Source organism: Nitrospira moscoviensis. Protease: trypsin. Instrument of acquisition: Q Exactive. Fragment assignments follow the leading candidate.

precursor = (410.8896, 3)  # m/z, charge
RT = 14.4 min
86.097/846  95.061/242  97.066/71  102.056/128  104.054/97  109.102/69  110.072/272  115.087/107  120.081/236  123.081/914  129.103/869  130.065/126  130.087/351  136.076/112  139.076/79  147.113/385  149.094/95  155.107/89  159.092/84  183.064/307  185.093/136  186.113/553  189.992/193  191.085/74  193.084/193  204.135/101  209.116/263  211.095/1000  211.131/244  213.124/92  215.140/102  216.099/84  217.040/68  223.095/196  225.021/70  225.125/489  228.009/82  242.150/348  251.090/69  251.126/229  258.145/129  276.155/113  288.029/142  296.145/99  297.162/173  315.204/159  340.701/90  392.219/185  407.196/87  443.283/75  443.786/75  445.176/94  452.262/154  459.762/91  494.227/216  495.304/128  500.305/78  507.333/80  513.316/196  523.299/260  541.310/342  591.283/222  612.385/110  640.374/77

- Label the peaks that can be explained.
  L/I immonium 86.097 | a1 102.056 | M immonium 104.054 | y1-H2O 129.103 | y1-NH3 130.087 | y1 147.113 | a2 215.140 | b2-H2O 225.125 | int. AAV 242.150 | y2-H2O 258.145 | y2 276.155 | y5++ 296.145 | y3 407.196 | int. PSME 445.176 | b4-H2O 452.262 | y4 494.227 | a5 513.316 | b5-H2O 523.299 | b5 541.310 | y5 591.283 | a6 612.385 | b6 640.374

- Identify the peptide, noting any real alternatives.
  EIRAAVPSMEK (prob. 99%)

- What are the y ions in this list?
  y1, y2, y3, y4 and y5.

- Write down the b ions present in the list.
  b5 and b6.

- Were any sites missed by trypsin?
  Missed cleavages: 1; C-terminal to R3.